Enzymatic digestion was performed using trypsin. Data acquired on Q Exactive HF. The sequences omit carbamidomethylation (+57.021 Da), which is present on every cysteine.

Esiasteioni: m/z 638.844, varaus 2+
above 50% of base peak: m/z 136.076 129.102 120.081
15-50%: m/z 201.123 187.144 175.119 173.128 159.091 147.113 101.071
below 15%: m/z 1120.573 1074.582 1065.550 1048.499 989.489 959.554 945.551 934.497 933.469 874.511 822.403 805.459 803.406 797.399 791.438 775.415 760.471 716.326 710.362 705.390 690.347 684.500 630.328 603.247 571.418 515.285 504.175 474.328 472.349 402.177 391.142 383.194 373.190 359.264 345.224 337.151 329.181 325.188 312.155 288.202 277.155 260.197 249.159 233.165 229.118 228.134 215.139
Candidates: {"RWEFALEGLR": "99%"}
Mods: none
Formula: C59H89N17O15
Explained intensity: 31%
Backbone bonds with an ion: 8 of 9
Order not fixed by the main ion series: F4-A5
Ions assigned:
y1+ +R 175.119
y2+ +L 288.202
y3+ +G 345.224
y7+ 805.459
y8+ +E 934.497
y9+ +W 1120.573
b5+ 690.347
b6+ +L 803.406
b8+ +EG 989.489
parent-NH3++ 630.328
immonium F 120.081
immonium W 159.091